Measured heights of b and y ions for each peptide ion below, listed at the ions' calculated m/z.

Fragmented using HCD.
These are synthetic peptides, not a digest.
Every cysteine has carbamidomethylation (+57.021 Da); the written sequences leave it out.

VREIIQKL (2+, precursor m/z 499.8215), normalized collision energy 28
• [132.102 3] y1
• [256.177 2] b2
• [260.197 28] y2
• [306.197 1] b5^2
• [385.219 2] b3
• [388.255 4] y3
• [434.274 3] b7^2
• [498.303 19] b4
• [501.340 2] y4
• [611.388 61] b5
• [739.446 100] b6
• [743.466 1] y6
• [867.541 7] b7

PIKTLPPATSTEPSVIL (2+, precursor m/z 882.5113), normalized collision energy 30
• [132.102 11] y1
• [211.144 35] b2
• [245.186 62] y2
• [339.239 37] b3
• [344.254 4] y3
• [440.287 34] b4
• [460.284 4] b9^2
• [503.800 3] b10^2
• [528.339 61] y5
• [553.371 100] b5
• [618.845 27] b12^2
• [650.424 22] b6
• [710.888 18] b14^2
• [760.422 24] b15^2
• [816.964 8] b16^2
• [818.513 20] b8
• [919.561 17] b9
• [1006.593 6] b10
• [1107.641 9] b11
• [1211.652 48] y12
• [1236.683 72] b12
• [1519.837 18] b15

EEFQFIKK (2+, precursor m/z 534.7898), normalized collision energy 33
• [147.113 62] y1
• [259.092 46] b2
• [275.208 100] y2
• [332.213 3] y5^2
• [388.292 37] y3
• [405.747 34] y6^2
• [470.269 6] y7^2
• [534.219 8] b4
• [535.360 97] y4
• [663.419 49] y5
• [681.288 9] b5
• [810.487 96] y6
• [922.467 7] b7
• [939.530 12] y7

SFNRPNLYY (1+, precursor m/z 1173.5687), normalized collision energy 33
• [235.108 13] b2
• [345.145 3] y2
• [349.151 7] b3
• [505.252 100] b4
• [669.324 38] y5
• [716.347 17] b6
• [825.425 5] y6
• [829.432 11] b7
• [939.468 9] y7
• [992.495 30] b8

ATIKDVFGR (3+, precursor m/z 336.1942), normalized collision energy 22
• [173.092 28] b2
• [175.119 8] y1
• [190.108 18] y3^2
• [232.140 71] y2
• [239.642 1] y4^2
• [361.203 79] y6^2
• [379.209 89] y3
• [414.271 2] b4
• [417.745 91] y7^2
• [468.269 100] y8^2
• [478.277 19] y4
• [529.298 24] b5
• [593.304 84] y5
• [628.366 25] b6
• [721.399 34] y6

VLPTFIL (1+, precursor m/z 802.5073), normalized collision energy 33
• [213.160 17] b2
• [245.186 10] y2
• [310.213 3] b3
• [392.254 11] y3
• [411.260 6] b4
• [493.302 3] y4
• [558.329 45] b5
• [590.355 100] y5
• [671.413 13] b6
• [703.439 5] y6

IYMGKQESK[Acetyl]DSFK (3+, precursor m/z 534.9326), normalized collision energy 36
• [147.113 44] y1
• [277.155 37] b2
• [294.181 24] y2
• [381.213 65] y3
• [496.240 38] y4
• [569.791 32] y9^2
• [598.301 74] y10^2
• [655.308 22] b11^2
• [663.822 87] y11^2
• [666.346 24] y5
• [745.353 58] y12^2
• [753.378 84] y6
• [882.420 100] y7
• [1010.479 88] y8
• [1138.574 8] y9
• [1195.595 56] y10

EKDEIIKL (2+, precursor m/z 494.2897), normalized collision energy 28
• [132.102 40] y1
• [258.145 9] b2
• [260.197 100] y2
• [373.172 12] b3
• [373.281 25] y3
• [428.742 29] b7^2
• [429.768 21] y7^2
• [486.365 15] y4
• [502.214 8] b4
• [615.298 18] b5
• [615.408 19] y5
• [728.383 38] b6
• [730.435 64] y6
• [856.477 18] b7

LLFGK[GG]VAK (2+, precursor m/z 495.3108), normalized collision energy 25
• [147.113 4] y1
• [218.150 3] y2
• [227.175 44] b2
• [317.218 2] y3
• [374.244 3] b3
• [382.227 24] y6^2
• [438.769 9] y7^2
• [559.356 2] y4
• [616.378 22] y5
• [673.403 1] b5
• [763.446 100] y6
• [772.472 2] b6
• [843.509 3] b7
• [876.530 9] y7

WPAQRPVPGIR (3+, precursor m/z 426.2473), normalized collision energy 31
• [175.119 6] y1
• [221.642 1] y4^2
• [442.277 6] y4
• [461.783 8] y8^2
• [497.301 15] y9^2
• [545.828 100] y10^2
• [638.398 7] y6

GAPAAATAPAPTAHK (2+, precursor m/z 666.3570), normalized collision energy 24
• [147.113 2] y1
• [226.119 4] b3
• [284.172 3] y2
• [297.156 9] b4
• [368.193 22] b5
• [439.230 21] b6
• [518.283 4] y11^2
• [540.278 12] b7
• [553.309 7] y5
• [593.304 25] b14^2
• [602.328 100] y13^2
• [611.315 23] b8
• [624.346 2] y6
• [721.399 72] y7
• [779.405 2] b10
• [792.436 21] y8
• [893.484 30] y9
• [964.521 24] y10
• [1035.558 10] y11
• [1048.542 1] b13
• [1106.595 3] y12
• [1185.601 2] b14

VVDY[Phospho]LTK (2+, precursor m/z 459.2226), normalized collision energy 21
• [147.113 5] y1
• [199.144 31] b2
• [248.160 2] y2
• [314.171 2] b3
• [361.245 1] y3
• [409.688 5] y6^2
• [604.274 5] y4
• [719.301 100] y5
• [818.370 28] y6